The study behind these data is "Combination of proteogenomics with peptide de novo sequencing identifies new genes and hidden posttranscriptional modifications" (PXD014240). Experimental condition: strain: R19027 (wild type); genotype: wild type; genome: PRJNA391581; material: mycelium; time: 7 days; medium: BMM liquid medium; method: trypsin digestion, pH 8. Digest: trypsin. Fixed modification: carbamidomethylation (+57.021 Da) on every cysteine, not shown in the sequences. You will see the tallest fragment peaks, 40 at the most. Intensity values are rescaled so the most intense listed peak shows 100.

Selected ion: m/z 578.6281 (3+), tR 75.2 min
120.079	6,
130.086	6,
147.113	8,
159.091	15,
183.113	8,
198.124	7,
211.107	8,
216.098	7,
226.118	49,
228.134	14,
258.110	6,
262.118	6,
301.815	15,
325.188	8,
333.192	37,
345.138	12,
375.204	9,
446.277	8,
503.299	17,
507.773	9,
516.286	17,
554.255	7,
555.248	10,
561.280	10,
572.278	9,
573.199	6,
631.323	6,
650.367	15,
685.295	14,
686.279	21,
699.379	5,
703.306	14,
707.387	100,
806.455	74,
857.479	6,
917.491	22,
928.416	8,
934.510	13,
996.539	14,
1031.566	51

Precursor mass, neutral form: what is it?
The m/z less the proton mass (1.00728), all multiplied by 3, is 1732.862 Da.

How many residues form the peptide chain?
Number of residues: 16.

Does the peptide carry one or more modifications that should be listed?
None.

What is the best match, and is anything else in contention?
LNSGAEMPQVGFGLWK
Match probability: 99%
Alternatives: nothing close

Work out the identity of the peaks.
imm(F) = 120.079, y(1)-NH3 = 130.086, y(1) = 147.113, imm(W) = 159.091, PQ-CO internal = 198.124, b(2)-NH3 = 211.107, SGA internal = 216.098, PQ internal = 226.118, b(2) = 228.134, GAE internal = 258.110, GFG internal = 262.118, PQV internal = 325.188, y(2) = 333.192, SGAE internal = 345.138, GFGL internal = 375.204, y(3) = 446.277, y(4) = 503.299, y(9)-NH3 2+ = 507.773, y(9) 2+ = 516.286, b(6)-H2O = 554.255, b(6)-NH3 = 555.248, y(5) = 650.367, b(7)-H2O = 685.295, b(7)-NH3 = 686.279, b(7) = 703.306, y(6) = 707.387, y(7) = 806.455, y(8)-NH3 = 917.491, b(9) = 928.416, y(8) = 934.510, y(9) = 1031.566

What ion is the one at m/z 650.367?
Peak m/z 650.367 -> y(5): the last 5 residues (FGLWK), charge 1+.

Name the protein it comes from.
NADP-dependent oxidoreductase domain-containing protein (SMACR_04649, A0A8S8ZGR5), residues 118 to 133.

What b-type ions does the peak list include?
b2, b7 and b9.

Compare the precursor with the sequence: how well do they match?
Error in ppm: +1.0 (calculated m/z 578.6275).